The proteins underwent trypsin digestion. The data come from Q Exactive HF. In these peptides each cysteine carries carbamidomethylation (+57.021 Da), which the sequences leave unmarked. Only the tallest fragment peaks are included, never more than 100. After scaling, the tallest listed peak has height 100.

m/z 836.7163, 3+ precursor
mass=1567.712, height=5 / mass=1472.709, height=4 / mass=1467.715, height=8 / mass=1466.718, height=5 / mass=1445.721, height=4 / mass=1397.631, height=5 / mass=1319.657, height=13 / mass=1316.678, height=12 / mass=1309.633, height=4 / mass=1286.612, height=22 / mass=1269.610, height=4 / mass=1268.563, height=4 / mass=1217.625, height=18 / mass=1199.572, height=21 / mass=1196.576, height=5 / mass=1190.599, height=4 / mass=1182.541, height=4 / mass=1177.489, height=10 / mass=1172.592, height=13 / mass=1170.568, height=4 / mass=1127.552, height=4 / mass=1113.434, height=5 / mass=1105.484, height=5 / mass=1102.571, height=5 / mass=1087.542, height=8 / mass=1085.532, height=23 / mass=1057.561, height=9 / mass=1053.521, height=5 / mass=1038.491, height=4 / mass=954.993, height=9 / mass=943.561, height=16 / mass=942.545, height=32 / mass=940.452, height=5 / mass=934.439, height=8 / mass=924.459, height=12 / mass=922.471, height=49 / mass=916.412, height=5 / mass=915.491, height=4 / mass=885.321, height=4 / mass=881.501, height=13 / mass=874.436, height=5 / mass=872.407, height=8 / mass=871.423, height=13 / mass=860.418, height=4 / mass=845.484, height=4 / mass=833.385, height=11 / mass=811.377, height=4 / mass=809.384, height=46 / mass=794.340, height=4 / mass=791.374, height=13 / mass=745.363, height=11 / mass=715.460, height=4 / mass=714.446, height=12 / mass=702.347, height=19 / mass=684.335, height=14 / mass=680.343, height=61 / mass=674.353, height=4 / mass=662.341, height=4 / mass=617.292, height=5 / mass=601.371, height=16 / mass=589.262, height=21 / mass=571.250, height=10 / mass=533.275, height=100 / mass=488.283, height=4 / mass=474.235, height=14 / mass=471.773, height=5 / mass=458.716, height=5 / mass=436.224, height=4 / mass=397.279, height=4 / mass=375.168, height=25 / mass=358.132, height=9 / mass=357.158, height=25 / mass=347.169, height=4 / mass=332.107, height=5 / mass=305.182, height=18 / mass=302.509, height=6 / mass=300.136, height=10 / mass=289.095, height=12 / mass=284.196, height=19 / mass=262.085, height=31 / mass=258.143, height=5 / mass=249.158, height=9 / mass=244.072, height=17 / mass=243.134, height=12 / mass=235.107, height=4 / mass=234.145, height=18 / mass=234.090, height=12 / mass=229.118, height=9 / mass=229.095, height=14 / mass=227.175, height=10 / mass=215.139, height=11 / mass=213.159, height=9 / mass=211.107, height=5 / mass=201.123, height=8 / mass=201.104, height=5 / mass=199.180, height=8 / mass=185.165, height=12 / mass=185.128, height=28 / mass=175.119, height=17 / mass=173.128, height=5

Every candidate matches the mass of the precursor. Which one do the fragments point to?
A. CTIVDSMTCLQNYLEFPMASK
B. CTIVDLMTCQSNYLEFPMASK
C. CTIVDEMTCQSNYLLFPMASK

Answer B: CTIVDLMTCQSNYLEFPMASK. Number of matched b and y ions: 13 for A, 17 for B and 9 for C.

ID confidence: 99%
Marked peaks:
m/z 185.165: int. IV-CO
m/z 201.123: int. DL-CO
m/z 213.159: int. IV
m/z 215.139: int. TI
m/z 229.118: int. DL
m/z 234.090: a2+
m/z 234.145: y2+
m/z 243.134: int. LE
m/z 244.072: b2-H2O+
m/z 262.085: b2+
m/z 289.095: int. CQ
m/z 300.136: int. PMA
m/z 305.182: y3+
m/z 347.169: a3+
m/z 357.158: b3-H2O+
m/z 375.168: b3+
m/z 436.224: y4+
m/z 474.235: b4+
m/z 533.275: y5+
m/z 571.250: b5-H2O+
m/z 589.262: b5+
m/z 662.341: y6-H2O+
m/z 674.353: a6+
m/z 680.343: y6+
m/z 684.335: b6-H2O+
m/z 702.347: b6+
m/z 791.374: y7-H2O+
m/z 809.384: y7+
m/z 833.385: b7+
m/z 916.412: b8-H2O+
m/z 922.471: y8+
m/z 934.439: b8+
m/z 1085.532: y9+
m/z 1182.541: y10-NH3+
m/z 1199.572: y10+
m/z 1286.612: y11+
m/z 1397.631: y12-NH3+